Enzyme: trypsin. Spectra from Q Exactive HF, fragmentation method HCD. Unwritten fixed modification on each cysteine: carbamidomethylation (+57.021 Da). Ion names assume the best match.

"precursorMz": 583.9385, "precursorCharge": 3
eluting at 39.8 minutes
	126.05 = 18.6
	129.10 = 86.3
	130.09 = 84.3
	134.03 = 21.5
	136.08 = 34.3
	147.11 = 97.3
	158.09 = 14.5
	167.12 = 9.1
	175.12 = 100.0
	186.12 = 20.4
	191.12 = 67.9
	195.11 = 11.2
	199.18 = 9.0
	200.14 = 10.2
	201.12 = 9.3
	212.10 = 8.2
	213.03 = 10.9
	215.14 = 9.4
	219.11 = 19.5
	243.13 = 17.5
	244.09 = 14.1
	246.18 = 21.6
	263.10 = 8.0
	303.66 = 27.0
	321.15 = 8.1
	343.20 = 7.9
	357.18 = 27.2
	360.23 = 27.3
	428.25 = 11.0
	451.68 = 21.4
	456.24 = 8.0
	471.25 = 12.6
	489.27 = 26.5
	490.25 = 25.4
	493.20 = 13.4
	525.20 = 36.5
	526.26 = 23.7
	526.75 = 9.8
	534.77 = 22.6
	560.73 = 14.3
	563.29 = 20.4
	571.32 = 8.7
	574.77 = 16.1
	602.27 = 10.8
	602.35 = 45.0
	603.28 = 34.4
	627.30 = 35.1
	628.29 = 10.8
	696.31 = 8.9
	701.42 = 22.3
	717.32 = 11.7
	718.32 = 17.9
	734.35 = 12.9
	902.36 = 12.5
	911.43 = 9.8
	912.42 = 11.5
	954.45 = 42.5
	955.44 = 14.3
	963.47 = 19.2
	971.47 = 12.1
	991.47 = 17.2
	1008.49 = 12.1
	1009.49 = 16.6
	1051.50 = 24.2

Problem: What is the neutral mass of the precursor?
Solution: That works out to 1748.794 Da: (m/z − 1.00728) × 3.

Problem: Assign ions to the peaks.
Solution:
147.11	y_1
246.18	y_2
360.23	y_3
489.27	y_4
602.35	y_5
701.42	y_6
963.47	y_8
219.11	b_2
490.25	b_4
627.30	b_5
902.36	b_7
451.68	b_7(2+)
525.20	b_8(2+)
129.10	y_1-18
130.09	y_1-17
343.20	y_3-17
471.25	y_4-18
191.12	a_2
357.18	int(LEN)
456.24	int(VLEN)

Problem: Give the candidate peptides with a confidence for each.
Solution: AFDRHCN[+0.9840]M[+15.9949]VLENVK
Confidence: 0.95